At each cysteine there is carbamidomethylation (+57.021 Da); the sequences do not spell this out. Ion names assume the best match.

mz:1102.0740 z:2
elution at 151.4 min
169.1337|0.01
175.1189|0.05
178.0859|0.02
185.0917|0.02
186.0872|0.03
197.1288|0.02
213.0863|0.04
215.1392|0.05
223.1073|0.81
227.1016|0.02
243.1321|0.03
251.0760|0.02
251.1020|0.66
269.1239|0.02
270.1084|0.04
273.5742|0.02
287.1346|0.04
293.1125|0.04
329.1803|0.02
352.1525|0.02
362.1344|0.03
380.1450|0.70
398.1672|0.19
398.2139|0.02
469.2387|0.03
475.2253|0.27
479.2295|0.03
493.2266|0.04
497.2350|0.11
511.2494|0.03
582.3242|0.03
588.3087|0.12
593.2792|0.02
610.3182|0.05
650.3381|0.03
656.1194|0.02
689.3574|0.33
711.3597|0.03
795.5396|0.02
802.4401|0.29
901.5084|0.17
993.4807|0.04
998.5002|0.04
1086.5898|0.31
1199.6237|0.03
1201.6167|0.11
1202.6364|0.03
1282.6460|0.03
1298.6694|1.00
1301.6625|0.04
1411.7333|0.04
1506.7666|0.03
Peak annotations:
175.1189	y1
475.2253	y4
588.3087	y5
689.3574	y6
802.4401	y7
901.5084	y8
1086.5898	y10
1201.6167	y11
1298.6694	y12
287.1346	y2-NH3
185.0917	internal PD-CO
186.0872	internal GQ
197.1288	internal IT-H2O
213.0863	internal PD
215.1392	internal IT
223.1073	internal SY-CO
243.1321	internal EL
251.1020	internal SY
270.1084	internal PDG
293.1125	internal YE
362.1344	internal SYE-H2O
380.1450	internal SYE
398.1672	internal PDGQ
493.2266	internal SYEL
497.2350	internal PDGQV
610.3182	internal PDGQVI
Possible sequences:
1. [Acetyl]-LEKSYELPDGQVITIGNER	0.85
2. something else	0.15
Modified residues: acetylation on the N-terminus | Monoisotopic mass: 2202.1168 Da | Precursor error: +7.5 ppm | Residues the ladder does not order: L1-L7, G10-Q11, G16-E18

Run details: This sample is of Homo sapiens origin. Sample conditions: material: colon mucosa biopsy; clinical group: rheumatoid arthritis, gastrointestinal healthy; method: label-free LC-MS/MS, Q Exactive Plus, positive DDA. The fragmentation method was HCD.